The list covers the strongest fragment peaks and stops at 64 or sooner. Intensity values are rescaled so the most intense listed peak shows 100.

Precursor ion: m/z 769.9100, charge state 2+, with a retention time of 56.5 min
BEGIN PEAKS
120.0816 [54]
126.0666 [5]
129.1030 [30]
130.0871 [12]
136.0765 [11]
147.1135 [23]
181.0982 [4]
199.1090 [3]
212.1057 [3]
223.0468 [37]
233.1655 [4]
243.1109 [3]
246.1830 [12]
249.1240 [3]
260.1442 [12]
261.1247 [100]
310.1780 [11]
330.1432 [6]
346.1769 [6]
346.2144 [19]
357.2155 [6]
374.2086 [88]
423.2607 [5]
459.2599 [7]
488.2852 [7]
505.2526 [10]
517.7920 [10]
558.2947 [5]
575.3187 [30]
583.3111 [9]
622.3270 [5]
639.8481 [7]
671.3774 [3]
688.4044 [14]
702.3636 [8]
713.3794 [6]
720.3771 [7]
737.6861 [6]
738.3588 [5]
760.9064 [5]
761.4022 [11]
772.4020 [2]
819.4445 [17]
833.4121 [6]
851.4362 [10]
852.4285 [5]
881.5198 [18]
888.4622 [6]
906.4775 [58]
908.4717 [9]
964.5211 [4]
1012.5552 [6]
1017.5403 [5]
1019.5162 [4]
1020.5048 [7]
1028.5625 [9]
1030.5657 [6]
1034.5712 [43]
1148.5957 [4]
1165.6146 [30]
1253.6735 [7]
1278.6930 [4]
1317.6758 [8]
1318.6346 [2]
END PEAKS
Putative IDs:
* (+42.01)-AFLMKSMISNQVK [99%]
Molecular formula: C68H115N17O19S2
Calculated mass: 1537.7997 Da
Mass error: +3.8 ppm
Cleavages seen: 10 of 12
Taxon: Homo sapiens
Observed mass: 1537.805 Da
Order not fixed by the main ion series: A1-F2, N10-Q11
Assigned peaks:
BEGIN PEAKS
120.0816 [54] imm(F)
126.0666 [5] unknown
129.1030 [30] y1-H2O
130.0871 [12] y1-NH3
136.0765 [11] unknown
147.1135 [23] y1
181.0982 [4] unknown
199.1090 [3] unknown
212.1057 [3] unknown
223.0468 [37] unknown
233.1655 [4] unknown
243.1109 [3] b2-H2O
246.1830 [12] y2
249.1240 [3] unknown
260.1442 [12] internal MK
261.1247 [100] b2
310.1780 [11] unknown
330.1432 [6] internal SNQ
346.1769 [6] unknown
346.2144 [19] a3
357.2155 [6] y3-NH3
374.2086 [88] b3
423.2607 [5] unknown
459.2599 [7] unknown
488.2852 [7] y4
505.2526 [10] b4
517.7920 [10] y9²⁺
558.2947 [5] y5-NH3
575.3187 [30] y5
583.3111 [9] y10²⁺
622.3270 [5] unknown
639.8481 [7] y11²⁺
671.3774 [3] y6-NH3
688.4044 [14] y6
702.3636 [8] b6-H2O
713.3794 [6] unknown
720.3771 [7] b6
737.6861 [6] unknown
738.3588 [5] unknown
760.9064 [5] precursor-H2O²⁺
761.4022 [11] precursor-NH3²⁺
772.4020 [2] unknown
819.4445 [17] y7
833.4121 [6] b7-H2O
851.4362 [10] unknown
852.4285 [5] unknown
881.5198 [18] unknown
888.4622 [6] y8-H2O
906.4775 [58] y8
908.4717 [9] unknown
964.5211 [4] unknown
1012.5552 [6] unknown
1017.5403 [5] y9-NH3
1019.5162 [4] unknown
1020.5048 [7] unknown
1028.5625 [9] unknown
1030.5657 [6] unknown
1034.5712 [43] y9
1148.5957 [4] y10-NH3
1165.6146 [30] y10
1253.6735 [7] unknown
1278.6930 [4] y11
1317.6758 [8] unknown
1318.6346 [2] unknown
END PEAKS

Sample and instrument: Species: Homo sapiens. Enzyme used for proteolysis: trypsin. Ions fragmented via HCD.